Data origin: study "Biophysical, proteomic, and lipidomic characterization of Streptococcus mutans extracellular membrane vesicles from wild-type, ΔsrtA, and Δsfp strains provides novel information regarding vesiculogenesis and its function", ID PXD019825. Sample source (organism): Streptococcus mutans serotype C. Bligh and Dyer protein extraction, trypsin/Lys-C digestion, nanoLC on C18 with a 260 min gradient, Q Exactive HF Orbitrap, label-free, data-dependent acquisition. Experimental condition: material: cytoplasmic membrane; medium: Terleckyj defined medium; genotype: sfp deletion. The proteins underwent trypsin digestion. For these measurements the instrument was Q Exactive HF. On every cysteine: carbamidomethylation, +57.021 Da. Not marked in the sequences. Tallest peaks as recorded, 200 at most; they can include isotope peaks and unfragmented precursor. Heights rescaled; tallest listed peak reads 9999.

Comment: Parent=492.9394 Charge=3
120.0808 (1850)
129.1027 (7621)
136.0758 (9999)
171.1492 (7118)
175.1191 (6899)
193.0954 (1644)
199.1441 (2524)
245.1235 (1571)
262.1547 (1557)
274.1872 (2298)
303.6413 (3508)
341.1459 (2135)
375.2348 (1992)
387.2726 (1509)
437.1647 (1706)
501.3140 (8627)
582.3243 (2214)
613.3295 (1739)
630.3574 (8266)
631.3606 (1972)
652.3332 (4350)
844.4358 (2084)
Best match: VVLTGYDVENIVR - 0.99
Chemical formula: C66H109N17O21; Theoretical neutral mass: 1475.7984 Da; Precursor mass error: -1.4 ppm; Share of listed intensity explained: 63%; Backbone bonds with an ion: 6 of 12; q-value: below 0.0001; Protein: Ribonuclease J (rnj, A0AAX1K353); Residues: 249-261; Measured neutral mass: 1475.796 Da
What each peak is:
136.08,Y immonium
171.15,a2
175.12,y1
199.14,b2
274.19,y2
387.27,y3
437.16,int TGYD
501.31,y4
613.33,y5-NH3
630.36,y5
631.36,y5 13C